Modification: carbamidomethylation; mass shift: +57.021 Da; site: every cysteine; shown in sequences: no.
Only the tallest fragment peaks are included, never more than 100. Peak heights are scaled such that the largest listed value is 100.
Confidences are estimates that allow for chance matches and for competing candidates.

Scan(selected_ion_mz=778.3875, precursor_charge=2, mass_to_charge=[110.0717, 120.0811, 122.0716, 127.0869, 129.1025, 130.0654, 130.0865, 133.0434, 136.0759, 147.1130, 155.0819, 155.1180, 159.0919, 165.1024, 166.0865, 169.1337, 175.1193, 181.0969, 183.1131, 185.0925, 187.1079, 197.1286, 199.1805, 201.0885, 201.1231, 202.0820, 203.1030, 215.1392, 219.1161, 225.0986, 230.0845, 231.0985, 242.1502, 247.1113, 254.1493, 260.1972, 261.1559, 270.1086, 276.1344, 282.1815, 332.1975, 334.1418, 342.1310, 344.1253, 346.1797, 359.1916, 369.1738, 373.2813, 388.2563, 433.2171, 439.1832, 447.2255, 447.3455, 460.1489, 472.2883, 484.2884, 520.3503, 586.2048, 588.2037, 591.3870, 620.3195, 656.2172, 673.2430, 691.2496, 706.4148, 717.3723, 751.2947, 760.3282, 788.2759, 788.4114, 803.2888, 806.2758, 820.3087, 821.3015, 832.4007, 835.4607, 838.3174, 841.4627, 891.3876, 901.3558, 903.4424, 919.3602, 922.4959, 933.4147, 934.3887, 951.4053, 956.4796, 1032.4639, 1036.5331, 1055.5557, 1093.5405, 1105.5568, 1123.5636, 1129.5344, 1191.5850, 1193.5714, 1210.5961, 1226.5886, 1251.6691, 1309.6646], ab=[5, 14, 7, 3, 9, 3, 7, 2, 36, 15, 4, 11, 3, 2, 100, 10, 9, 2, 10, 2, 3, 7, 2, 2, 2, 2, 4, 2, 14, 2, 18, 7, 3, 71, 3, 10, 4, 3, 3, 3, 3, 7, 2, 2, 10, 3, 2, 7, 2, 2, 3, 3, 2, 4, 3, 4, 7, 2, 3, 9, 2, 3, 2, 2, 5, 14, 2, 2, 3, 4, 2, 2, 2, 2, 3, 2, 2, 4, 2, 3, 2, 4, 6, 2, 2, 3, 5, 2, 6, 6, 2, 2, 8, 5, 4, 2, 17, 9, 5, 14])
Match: VM[Oxidation]VSSNSEDAFLIK
Match probability: 99%
Modifications: oxidation on M2
Bond coverage: 12 of 13
Observed mass: 1554.760 Da
Ion assignments: 120.0811 imm. F, 129.1025 y1-18, 130.0865 y1-17, 147.1130 y1, 183.1131 b2-64, 219.1161 a2, 247.1113 b2, 260.1972 y2, 282.1815 b3-64, 332.1975 int(AFL), 334.1418 int(M[Oxidation]VS), 346.1797 b3, 373.2813 y3, 447.2255 int(DAFL), 520.3503 y4, 591.3870 y5, 706.4148 y6, 835.4607 y7, 922.4959 y8, 1036.5331 y9, 1105.5568 y10-18, 1123.5636 y10, 1193.5714 y11-17, 1210.5961 y11, 1309.6646 y12

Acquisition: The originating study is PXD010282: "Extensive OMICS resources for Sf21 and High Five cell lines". Species listed for the study: Spodoptera frugiperda and Trichoplusia ni. Conditions of this sample: strain: Sf21; material: cells; extract: tryptic peptides, high pH reversed-phase prefractionated; method: MaxQuant Andromeda peak list, HCD FTMS. The proteins underwent trypsin digestion. Fragment m/z values are singly charged equivalents where a charge could be assigned, and as recorded otherwise.